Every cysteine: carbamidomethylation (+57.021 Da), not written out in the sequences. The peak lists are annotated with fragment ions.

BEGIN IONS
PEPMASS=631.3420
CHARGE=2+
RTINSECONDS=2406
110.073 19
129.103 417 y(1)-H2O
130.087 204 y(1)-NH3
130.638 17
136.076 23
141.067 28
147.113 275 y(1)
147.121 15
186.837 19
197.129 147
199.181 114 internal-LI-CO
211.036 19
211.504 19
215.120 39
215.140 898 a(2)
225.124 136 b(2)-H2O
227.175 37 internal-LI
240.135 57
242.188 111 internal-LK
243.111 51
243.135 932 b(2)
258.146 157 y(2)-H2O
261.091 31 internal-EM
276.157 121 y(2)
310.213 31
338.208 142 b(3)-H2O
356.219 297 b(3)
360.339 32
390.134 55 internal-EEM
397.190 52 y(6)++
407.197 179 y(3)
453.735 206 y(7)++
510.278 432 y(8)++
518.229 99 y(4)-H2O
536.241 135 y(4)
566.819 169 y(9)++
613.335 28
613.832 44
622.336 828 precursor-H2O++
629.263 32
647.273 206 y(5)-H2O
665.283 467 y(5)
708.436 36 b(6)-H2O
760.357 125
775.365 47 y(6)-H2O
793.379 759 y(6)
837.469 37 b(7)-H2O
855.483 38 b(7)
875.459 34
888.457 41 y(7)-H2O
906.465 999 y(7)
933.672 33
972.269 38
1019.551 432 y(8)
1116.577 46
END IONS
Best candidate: Q[+0.9840]LILKEEMEK [99%]
PTMs: deamidation on Q1
Elemental formula: C55H96N12O19S
Calculated mass: 1260.6635 Da
Mass error: +4.7 ppm
Intensity explained: 91%
Bond coverage: 9 of 9
Protein match: Actin-binding LIM protein 1 (ABLIM1, O14639)
Protein positions: 616-625
Taxon: Homo sapiens
Stretches of unproven order: none

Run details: The sample was taken from Homo sapiens. For these spectra the fragmentation method was HCD.